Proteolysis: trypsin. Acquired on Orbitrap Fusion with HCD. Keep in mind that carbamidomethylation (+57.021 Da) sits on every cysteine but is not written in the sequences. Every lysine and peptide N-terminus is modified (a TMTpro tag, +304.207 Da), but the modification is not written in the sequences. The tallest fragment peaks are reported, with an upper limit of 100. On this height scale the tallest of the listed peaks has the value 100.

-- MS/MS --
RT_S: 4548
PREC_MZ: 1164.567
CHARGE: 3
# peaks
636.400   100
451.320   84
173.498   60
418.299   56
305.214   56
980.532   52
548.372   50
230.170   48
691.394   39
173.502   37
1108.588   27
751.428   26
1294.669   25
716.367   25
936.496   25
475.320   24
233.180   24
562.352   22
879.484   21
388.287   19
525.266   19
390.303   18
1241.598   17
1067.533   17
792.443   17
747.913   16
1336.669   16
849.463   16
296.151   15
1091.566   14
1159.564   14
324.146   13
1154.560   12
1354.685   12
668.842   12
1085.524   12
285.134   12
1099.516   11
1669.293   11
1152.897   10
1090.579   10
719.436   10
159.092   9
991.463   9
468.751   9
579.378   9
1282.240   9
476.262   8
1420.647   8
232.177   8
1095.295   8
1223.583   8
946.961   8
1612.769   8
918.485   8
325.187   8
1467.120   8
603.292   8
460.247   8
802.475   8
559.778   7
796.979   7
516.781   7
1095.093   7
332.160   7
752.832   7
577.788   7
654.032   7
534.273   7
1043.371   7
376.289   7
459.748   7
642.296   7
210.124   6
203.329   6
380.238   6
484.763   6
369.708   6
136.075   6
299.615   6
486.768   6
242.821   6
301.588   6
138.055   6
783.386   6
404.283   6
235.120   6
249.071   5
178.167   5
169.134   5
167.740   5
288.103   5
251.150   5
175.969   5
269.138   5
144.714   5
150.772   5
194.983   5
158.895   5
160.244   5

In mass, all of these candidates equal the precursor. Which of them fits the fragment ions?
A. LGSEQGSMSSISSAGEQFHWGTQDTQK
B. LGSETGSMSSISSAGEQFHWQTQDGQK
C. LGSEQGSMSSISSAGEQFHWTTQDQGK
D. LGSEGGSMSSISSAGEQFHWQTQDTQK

Final answer: B, LGSETGSMSSISSAGEQFHWQTQDGQK. Ion types: b and y; matched: 6 for A, 22 for B, 9 for C and 7 for D.

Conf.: confident, 99%
Interpreted peaks: [(159.092, "W immonium"), (285.134, "int. FH"), (296.151, "int. HW-CO"), (305.214, "cleaved tag"), (324.146, "int. HW"), (390.303, "a1"), (418.299, "b1"), (451.320, "y1"), (475.320, "b2"), (562.352, "b3"), (579.378, "y2"), (636.400, "y3"), (691.394, "b4"), (716.367, "y9^2"), (751.428, "y4"), (792.443, "b5"), (849.463, "b6"), (879.484, "y5"), (918.485, "b7-H2O"), (936.496, "b7"), (946.961, "y13^2"), (980.532, "y6"), (1067.533, "b8"), (1090.579, "y7-H2O"), (1091.566, "y7-NH3"), (1099.516, "b19^2"), (1108.588, "y7"), (1154.560, "b9"), (1223.583, "b10-H2O"), (1241.598, "b10"), (1294.669, "y8"), (1336.669, "b11-H2O"), (1354.685, "b11")]